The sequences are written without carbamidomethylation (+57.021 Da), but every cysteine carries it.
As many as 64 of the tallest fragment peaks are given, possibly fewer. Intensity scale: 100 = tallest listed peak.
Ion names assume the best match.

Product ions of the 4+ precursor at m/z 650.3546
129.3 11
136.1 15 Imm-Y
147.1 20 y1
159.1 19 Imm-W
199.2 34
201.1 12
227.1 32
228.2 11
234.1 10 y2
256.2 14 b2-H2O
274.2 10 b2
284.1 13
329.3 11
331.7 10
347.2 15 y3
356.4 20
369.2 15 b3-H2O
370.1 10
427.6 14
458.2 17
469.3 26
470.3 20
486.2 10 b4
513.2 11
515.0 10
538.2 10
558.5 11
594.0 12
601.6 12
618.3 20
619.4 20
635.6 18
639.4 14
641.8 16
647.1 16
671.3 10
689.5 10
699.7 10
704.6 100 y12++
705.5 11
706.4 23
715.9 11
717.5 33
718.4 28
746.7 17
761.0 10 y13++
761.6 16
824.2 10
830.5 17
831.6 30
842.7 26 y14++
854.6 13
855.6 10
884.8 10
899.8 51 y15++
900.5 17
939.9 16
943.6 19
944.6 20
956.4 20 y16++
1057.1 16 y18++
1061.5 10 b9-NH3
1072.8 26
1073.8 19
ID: WSIVTTLNYLPHDREVDIVLSK
Reliability: 0.99
Not ruled out: none found
Molecular formula: C119H188N30O35
Explained intensity: 32%
Bonds covered: 10 of 21
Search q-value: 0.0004
Species: Methylorubrum extorquens
Precursor neutral mass: 2597.389 Da
Order not fixed by the main ion series: W1-S2, I3-V4, P11-V19

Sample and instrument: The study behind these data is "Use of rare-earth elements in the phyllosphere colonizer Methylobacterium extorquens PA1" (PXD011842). Species sampled: Methylorubrum extorquens PA1. Experimental condition: strain: PA1; material: bacterial cells. The proteins had been digested by trypsin. The instrument was Orbitrap Fusion, and the fragmentation method was HCD. Fragment tolerance: 0.5 m/z.